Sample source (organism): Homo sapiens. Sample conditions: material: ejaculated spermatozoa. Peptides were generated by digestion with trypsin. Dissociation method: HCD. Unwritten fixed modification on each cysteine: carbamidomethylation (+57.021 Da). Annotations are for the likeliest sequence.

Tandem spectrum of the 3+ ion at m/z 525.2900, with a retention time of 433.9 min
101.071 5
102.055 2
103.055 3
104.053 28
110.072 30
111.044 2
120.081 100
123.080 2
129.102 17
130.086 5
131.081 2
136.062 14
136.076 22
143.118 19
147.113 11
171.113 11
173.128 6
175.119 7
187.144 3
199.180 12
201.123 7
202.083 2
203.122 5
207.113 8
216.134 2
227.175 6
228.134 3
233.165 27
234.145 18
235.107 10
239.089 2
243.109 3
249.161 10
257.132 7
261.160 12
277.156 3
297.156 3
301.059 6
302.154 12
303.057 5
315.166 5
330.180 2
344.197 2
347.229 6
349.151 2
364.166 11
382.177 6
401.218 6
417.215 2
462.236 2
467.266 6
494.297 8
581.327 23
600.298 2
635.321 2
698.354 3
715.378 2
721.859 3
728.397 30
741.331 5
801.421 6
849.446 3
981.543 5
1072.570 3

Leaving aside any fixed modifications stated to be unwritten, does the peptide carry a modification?
Negative.

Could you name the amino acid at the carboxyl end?
Lysine (K).

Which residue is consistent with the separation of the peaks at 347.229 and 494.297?
The spacing comes out at 147.068. That corresponds to phenylalanine (F), residue mass 147.068.

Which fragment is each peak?
y1 147.113, y2 234.145, y3 347.229, y4 494.297, y5 581.327, y6 728.397, b2 261.160, b4 462.236, y1-H2O 129.102, y1-NH3 130.086, y2-H2O 216.134, y9-H2O 981.543, b7-H2O 715.378, a2 233.165, internal LG-CO 143.118, internal LG 171.113, internal SL-CO 173.128, internal SL 201.123, internal NS 202.083, internal FS-CO 207.113, internal LN 228.134, internal FS 235.107, internal LNS-H2O 297.156, internal LNS 315.166, internal FSF-H2O 364.166, internal FSF 382.177, imm(F) 120.081

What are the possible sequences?
FLNSLGTIFSFISK
Probability correct: 99%